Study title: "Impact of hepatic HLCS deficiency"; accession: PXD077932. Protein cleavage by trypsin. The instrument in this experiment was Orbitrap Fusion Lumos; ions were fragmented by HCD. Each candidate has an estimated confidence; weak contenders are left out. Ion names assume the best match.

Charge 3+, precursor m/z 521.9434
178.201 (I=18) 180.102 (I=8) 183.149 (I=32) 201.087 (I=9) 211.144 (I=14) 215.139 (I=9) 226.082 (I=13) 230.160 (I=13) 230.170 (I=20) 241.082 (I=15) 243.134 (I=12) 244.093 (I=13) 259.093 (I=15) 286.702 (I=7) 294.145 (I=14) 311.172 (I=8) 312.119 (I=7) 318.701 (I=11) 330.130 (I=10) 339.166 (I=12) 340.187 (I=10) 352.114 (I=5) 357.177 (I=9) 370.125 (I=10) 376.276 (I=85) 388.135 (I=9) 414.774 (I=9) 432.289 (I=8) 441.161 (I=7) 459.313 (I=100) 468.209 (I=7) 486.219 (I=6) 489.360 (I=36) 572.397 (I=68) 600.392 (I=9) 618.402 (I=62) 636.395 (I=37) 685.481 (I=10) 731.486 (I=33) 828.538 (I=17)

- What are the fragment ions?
  b2-H2O 226.082
intact tag 230.170
b2 244.093
y3-CH4SO^2+ 286.702
int(EEA-H2O) 312.119
y3^2+ 318.701
int(EEA) 330.130
b3-H2O 339.166
b3 357.177
int(EEE-H2O) 370.125
y1 376.276
int(EEE) 388.135
y2-CH4SO 459.313
b4-H2O 468.209
b4 486.219
y3-CH4SO 572.397
y3 636.395
y4-CH4SO 685.481

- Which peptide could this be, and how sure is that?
  ENLEEEAIIM(+15.99)K(+229.16) - 0.90; ENLEEEAIM(+15.99)IK(+229.16) - 0.10
Two adjacent residues could be the other way round.

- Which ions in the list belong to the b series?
  b2, b3 and b4.

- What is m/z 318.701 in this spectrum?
  Assignment for m/z 318.701: y3^2+, i.e. the last 3 residues (IMK), charge 2+.

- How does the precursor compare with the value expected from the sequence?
  The mass error is +1.2 ppm, as the calculated m/z is 521.9428.